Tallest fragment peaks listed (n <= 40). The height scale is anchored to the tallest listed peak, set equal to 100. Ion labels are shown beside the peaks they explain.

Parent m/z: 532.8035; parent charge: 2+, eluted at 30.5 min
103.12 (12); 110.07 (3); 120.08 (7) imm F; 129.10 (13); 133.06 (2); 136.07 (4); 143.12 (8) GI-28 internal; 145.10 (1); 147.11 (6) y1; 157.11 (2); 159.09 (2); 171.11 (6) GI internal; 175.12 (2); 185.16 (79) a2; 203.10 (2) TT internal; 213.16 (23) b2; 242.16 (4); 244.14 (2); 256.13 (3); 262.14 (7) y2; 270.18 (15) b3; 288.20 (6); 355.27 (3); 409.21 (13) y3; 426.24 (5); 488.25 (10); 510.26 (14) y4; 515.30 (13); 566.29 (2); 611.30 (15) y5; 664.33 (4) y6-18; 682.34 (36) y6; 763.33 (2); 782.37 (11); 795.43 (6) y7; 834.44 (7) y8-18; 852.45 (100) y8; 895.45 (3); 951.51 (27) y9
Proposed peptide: IVGIATTFDK
Confidence: 99%
Modifications: none; Molecular formula: C49H81N11O15; Intensity explained: 78%

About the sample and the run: The sample was digested using trypsin.